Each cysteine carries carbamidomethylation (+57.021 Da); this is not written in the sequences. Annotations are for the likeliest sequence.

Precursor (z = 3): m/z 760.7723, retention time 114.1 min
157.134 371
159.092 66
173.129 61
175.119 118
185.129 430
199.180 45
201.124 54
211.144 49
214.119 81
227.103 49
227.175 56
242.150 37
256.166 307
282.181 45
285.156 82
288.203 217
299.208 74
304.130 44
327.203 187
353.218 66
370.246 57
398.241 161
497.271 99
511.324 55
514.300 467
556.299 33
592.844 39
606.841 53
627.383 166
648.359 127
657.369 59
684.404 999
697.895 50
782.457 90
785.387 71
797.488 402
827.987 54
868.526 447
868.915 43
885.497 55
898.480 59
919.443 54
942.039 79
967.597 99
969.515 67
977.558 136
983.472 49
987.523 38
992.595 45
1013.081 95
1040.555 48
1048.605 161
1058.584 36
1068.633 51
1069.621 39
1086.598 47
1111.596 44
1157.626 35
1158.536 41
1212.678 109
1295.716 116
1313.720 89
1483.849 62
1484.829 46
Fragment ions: y1 175.119, y2 288.203, y4 514.300, y5 627.383, y6 684.404, y7 797.488, y8 868.526, y9 967.597, y10 1068.633, y15++ 827.987, y16++ 885.497, y17++ 942.039, y18++ 977.558, y19++ 1013.081, y20++ 1048.605, b2 185.129, b3 256.166, b4 327.203, b5 398.241, b6 511.324, b8 782.457, b10 992.595, b12 1212.678, b12++ 606.841, b13 1313.720, b13++ 657.369, y4-NH3 497.271, b13-H2O 1295.716, b13-H2O++ 648.359, b14-H2O++ 697.895, a2 157.134, a4 299.208, a5 370.246, internal TV-CO 173.129, internal TV 201.124, internal PL 211.144, internal AAA 214.119, internal PE 227.103, internal ALG 242.150
Assignment: ALAAALDRPLGYTVALGLPELR
Certainty: 99%
Other possibilities: -
Mods: none
Formula: C104H174N28O29
Theoretical neutral mass: 2279.3002 Da
Bonds covered: 17 of 21
Source protein: Aminotransferase (Pden_1818, A1B321)
Position in protein: 50-71
Organism: Paracoccus denitrificans
Neutral mass: 2279.295 Da
Order taken from the database: A1-L2, P9-L10, G11-Y12, P19-E20

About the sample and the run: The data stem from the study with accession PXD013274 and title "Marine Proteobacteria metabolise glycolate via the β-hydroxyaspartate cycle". The biological material was derived from Paracoccus denitrificans PD1222. Digestion enzyme: trypsin. Run on Q Exactive.